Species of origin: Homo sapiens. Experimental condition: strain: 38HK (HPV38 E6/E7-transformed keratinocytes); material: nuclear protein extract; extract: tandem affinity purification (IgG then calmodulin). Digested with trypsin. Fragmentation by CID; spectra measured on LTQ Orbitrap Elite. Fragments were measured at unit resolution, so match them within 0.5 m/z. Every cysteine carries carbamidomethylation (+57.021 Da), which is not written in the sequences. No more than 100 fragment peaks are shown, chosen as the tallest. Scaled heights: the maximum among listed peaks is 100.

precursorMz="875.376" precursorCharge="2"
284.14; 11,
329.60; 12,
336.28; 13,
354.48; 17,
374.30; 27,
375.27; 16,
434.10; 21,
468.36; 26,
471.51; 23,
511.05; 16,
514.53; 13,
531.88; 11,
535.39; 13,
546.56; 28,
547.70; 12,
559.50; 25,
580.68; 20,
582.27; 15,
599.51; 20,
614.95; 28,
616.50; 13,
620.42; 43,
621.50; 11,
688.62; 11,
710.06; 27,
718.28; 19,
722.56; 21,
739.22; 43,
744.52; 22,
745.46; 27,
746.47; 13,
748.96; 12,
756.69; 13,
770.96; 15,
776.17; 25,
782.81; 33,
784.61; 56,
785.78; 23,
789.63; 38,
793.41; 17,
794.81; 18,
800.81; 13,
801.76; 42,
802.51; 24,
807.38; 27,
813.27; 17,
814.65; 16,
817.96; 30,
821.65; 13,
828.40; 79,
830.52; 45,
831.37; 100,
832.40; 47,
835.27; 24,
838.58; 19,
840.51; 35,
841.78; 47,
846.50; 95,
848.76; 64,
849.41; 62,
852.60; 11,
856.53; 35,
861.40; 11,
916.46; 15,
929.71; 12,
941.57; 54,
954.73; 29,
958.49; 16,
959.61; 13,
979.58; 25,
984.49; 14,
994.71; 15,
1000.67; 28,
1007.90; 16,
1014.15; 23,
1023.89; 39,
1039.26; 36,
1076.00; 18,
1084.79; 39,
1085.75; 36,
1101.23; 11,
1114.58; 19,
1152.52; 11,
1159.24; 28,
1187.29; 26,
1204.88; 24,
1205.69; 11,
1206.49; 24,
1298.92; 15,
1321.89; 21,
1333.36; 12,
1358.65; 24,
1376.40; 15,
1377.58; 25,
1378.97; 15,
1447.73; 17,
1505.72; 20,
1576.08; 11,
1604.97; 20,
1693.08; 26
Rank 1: SRGEEQGCQGDGDAGVK (95%)
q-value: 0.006 | Species: Homo sapiens
Ions assigned:
| m/z | ion |
|---|---|
| 374.30 | y4 |
| 718.28 | y8 |
| 846.50 | y9 +Q |
| 559.50 | b5 |
| 744.52 | b7 +QG |
| 1376.40 | b13 |
| 1447.73 | b14 +A |
| 284.14 | b3-NH3 |